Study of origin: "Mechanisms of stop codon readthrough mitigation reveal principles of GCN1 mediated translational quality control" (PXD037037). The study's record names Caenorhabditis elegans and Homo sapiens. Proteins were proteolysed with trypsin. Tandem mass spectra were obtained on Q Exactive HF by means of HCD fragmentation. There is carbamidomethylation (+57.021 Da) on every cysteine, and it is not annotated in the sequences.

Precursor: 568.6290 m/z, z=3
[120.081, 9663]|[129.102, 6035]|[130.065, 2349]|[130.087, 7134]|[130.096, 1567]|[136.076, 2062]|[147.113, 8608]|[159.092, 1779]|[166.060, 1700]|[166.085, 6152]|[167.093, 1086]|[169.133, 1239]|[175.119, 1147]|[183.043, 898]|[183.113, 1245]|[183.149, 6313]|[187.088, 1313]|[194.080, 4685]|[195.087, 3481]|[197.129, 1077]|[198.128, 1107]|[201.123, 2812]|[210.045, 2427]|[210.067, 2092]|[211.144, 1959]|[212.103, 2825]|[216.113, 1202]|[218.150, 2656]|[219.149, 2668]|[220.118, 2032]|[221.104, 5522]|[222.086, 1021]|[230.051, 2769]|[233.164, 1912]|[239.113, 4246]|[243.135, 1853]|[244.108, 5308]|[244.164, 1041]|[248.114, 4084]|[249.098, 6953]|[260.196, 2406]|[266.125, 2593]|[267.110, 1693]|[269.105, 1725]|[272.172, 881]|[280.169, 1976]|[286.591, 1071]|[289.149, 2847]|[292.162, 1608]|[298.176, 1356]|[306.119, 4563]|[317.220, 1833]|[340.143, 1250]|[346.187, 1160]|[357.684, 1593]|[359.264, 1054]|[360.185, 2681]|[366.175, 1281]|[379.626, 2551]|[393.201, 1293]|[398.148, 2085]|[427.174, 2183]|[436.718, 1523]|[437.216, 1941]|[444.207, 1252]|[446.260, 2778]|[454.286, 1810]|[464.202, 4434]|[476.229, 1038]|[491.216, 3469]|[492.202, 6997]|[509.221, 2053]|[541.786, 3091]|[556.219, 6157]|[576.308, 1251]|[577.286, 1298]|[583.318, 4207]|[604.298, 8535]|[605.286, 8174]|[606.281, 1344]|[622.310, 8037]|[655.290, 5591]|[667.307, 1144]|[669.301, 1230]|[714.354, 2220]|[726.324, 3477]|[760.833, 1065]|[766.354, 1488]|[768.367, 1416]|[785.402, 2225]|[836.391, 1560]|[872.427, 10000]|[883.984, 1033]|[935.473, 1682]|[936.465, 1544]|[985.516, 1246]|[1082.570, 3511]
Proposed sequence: QHGWLPISAMHEVAK (0.99)
Molecular formula: C77H118N22O20S
Precursor error: +2.2 ppm
Cleavages seen: 12 of 14
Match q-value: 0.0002
Protein: Probable NADH dehydrogenase [ubiquinone] flavoprotein 2, mitochondrial (nduv-2, Q20719)
Residues: 78-92
Neutral mass: 1702.865 Da
Stretches of unproven order: Q1-H2, G3-W4
Fragment assignments: 129.102 -> y1-H2O, 130.087 -> y1-NH3, 147.113 -> y1, 159.092 -> Imm-W, 167.093 -> internal HG-CO, 183.149 -> internal LP-CO, 195.087 -> internal HG, 201.123 -> y2-NH3, 211.144 -> internal LP, 216.113 -> internal GW-CO, 218.150 -> y2, 239.113 -> internal HE-CO, 244.108 -> internal GW, 248.114 -> b2-H2O, 249.098 -> b2-NH3, 266.125 -> b2, 267.110 -> internal HE, 269.105 -> internal MH, 292.162 -> y5 2+, 298.176 -> internal PIS, 306.119 -> b3-NH3, 317.220 -> y3, 340.143 -> internal AMH, 357.684 -> y6 2+, 360.185 -> b6 2+, 366.175 -> internal HEV, 393.201 -> y7 2+, 398.148 -> internal MHE, 427.174 -> internal SAMH, 436.718 -> y8 2+, 437.216 -> internal HEVA, 446.260 -> y4, 491.216 -> b4-H2O, 492.202 -> b4-NH3, 509.221 -> b4, 541.786 -> y10 2+, 583.318 -> y5, 604.298 -> b5-H2O, 605.286 -> b5-NH3, 622.310 -> b5, 714.354 -> y6, 768.367 -> y7-NH3, 785.402 -> y7, 872.427 -> y8, 985.516 -> y9, 1082.570 -> y10